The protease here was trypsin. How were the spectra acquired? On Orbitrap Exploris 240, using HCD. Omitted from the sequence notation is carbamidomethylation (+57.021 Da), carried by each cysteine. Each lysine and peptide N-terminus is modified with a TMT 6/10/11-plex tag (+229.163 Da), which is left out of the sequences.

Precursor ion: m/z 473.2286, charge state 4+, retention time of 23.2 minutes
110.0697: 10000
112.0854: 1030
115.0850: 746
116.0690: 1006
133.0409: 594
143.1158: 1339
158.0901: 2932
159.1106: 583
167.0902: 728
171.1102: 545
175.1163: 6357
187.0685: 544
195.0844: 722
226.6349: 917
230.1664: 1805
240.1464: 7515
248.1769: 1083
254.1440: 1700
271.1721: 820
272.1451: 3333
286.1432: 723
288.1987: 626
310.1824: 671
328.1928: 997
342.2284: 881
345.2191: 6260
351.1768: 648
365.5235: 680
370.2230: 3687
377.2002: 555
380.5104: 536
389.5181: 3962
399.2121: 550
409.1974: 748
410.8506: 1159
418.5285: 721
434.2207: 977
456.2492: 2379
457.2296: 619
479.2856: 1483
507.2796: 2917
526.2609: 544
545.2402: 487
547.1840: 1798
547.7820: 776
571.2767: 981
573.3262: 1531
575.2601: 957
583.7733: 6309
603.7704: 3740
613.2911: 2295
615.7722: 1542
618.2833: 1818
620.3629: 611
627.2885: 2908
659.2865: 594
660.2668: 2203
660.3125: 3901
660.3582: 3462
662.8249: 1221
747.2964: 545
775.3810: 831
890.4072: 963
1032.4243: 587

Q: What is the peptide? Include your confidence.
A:
* M[Oxidation]GHLCRDDSVEGLR, probability 99%

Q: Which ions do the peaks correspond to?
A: 175.1163 y1 +R, 288.1987 y2 +L, 345.2191 y3 +G, 573.3262 y5 +VE, 660.3582 y6 +S, 775.3810 y7 +D, 890.4072 y8 +D, 603.7704 y10^2 +CR, 660.3125 y11^2 +L, 377.2002 b1 +M[Oxidation], 434.2207 b2 +G, 571.2767 b3 +H, 286.1432 b3^2, 615.7722 b8^2, 410.8506 b8^3, 659.2865 b9^2 +S, 158.0901 y1-NH3, 271.1721 y2-NH3, 328.1928 y3-NH3, 456.2492 y4-H2O, 457.2296 y4-NH3, 370.2230 b2-CH4SO, 507.2796 b3-CH4SO, 620.3629 b4-CH4SO, 143.1158 internal GL-CO, 167.0902 internal GH-CO, 171.1102 internal GL, 187.0685 internal EG, 195.0844 internal GH, 545.2402 internal LCRD, 547.1840 internal CRDD, 110.0697 immonium H, 112.0854 immonium R-NH3, 133.0409 immonium C(cam), 230.1664 intact tag

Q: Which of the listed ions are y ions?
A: y1, y2, y3, y5, y6, y7, y8, y10 and y11.

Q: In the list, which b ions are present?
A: b1, b2, b3, b8 and b9.

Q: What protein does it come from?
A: Vacuolar protein-sorting-associated protein 36 (Vps36, Q91XD6), residues 363 to 376.